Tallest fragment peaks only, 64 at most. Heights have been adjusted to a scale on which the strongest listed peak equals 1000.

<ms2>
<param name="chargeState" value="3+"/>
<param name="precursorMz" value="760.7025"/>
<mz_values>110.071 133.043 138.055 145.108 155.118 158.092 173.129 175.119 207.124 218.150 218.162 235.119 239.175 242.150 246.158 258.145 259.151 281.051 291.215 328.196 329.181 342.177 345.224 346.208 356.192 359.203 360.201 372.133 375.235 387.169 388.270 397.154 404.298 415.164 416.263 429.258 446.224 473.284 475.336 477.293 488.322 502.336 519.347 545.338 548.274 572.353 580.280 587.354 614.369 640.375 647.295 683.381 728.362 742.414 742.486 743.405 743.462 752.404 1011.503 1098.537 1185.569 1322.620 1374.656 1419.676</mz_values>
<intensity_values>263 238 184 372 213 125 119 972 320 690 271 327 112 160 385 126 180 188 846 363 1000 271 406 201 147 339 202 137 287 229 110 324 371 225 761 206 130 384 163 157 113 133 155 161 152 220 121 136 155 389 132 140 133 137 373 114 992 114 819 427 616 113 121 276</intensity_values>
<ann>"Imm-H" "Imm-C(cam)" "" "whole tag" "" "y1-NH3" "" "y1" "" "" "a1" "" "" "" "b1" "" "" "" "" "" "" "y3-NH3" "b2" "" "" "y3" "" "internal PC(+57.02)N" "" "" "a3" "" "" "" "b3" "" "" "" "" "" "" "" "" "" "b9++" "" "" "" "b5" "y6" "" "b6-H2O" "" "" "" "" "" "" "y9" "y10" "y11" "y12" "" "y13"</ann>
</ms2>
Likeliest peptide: (+144.10)-TVAPTSC(+57.02)PHSSPC(+57.02)NPALPSR - high, 99%
Precursor error: -2.3 ppm
Intensity explained: 41%
Backbone bonds with an ion: 12 of 19
Organism: Mus musculus
Measured neutral mass: 2279.086 Da
Residues the ladder does not order: P4-T5, S6-C7, P12-N14, P15-L17, P18-S19

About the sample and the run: The sample material stems from Mus musculus. The proteins underwent trypsin digestion. Source instrument: Q Exactive.